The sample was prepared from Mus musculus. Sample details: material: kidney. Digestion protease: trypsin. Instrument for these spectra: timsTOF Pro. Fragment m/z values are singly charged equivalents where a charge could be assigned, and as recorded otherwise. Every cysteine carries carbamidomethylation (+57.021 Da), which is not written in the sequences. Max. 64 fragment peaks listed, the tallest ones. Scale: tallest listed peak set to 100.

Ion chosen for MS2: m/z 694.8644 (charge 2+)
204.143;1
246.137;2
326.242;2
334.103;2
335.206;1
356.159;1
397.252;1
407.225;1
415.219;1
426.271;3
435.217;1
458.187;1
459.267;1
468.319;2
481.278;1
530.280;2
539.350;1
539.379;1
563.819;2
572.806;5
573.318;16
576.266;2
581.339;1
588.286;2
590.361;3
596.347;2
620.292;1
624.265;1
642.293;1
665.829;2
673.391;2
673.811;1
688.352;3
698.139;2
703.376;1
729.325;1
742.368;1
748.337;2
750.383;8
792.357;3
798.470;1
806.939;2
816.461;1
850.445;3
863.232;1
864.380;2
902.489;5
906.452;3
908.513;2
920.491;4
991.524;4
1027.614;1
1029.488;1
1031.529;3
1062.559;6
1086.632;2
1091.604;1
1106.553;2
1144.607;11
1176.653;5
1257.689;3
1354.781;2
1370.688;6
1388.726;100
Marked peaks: y5 (573.318), y6 (688.352), y7 (902.489), y8 (1031.529), y9 (1144.607), y9++ (572.806), y10 (1257.689), precursor (1388.726)
Top candidate: MLIEK(hib)DPSLEK
Probability correct: 90%
Other possibilities: nothing close
Formula: C61H105N13O21S
Calculated monoisotopic mass: 1387.7269 Da
Backbone bonds with an ion: 6 of 10
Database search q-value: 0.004
From protein: Periphilin-1 (Pphln1, Q8K2H1)
Position in protein: 332-342
Species: Mus musculus
Neutral mass: 1387.714 Da
Residues the ladder does not order: P7-K11